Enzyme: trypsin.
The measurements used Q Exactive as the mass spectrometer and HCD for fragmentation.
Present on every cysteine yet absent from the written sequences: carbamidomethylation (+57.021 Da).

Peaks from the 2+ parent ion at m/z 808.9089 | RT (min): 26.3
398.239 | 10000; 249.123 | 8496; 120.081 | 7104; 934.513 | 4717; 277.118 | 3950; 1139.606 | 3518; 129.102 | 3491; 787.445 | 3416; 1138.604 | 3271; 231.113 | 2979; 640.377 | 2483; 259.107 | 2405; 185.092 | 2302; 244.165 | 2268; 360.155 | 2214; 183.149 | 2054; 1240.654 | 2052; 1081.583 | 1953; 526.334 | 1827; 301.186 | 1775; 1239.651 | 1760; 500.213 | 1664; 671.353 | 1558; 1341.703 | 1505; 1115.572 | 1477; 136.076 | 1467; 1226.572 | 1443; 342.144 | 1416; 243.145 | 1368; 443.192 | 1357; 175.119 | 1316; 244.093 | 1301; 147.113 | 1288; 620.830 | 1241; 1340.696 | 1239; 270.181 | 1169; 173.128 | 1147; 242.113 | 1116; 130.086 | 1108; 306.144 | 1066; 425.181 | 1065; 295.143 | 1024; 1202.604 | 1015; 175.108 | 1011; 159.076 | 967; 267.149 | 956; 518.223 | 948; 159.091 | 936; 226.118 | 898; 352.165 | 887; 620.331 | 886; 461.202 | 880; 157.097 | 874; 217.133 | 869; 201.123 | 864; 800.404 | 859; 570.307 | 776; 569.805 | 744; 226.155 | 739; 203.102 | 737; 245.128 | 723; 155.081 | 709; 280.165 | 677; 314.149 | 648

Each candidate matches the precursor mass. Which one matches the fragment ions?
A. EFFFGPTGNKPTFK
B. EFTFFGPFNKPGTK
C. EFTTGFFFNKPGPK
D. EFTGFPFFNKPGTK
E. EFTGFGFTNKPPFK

Option: C; peptide: EFTTGFFFNKPGPK. How many b and y ions match? 3 for A, 5 for B, 15 for C, 5 for D and 6 for E.

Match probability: 0.99
Explained peaks:
  120.081 imm F
  129.102 y(1)-H2O
  130.086 y(1)-NH3
  147.113 y(1)
  155.081 int(PG)
  159.076 int(TG)
  175.108 int(TT-CO)
  185.092 int(TT-H2O)
  203.102 int(TT)
  226.155 y(2)-H2O
  243.145 int(NK)
  244.165 y(2)
  249.123 a(2)
  259.107 b(2)-H2O
  267.149 int(FF-CO)
  277.118 b(2)
  295.143 int(FF)
  301.186 y(3)
  306.144 int(TGF)
  352.165 int(GFF)
  360.155 b(3)-H2O
  398.239 y(4)
  461.202 b(4)-H2O
  518.223 b(5)-H2O
  526.334 y(5)
  569.805 y(10)++
  570.307 y(10)++ iso1
  620.331 y(11)++
  620.830 y(11)++ iso1
  640.377 y(6)
  787.445 y(7)
  934.513 y(8)
  1081.583 y(9)
  1138.604 y(10)
  1139.606 y(10) iso1
  1239.651 y(11)
  1240.654 y(11) iso1
  1340.696 y(12)
  1341.703 y(12) iso1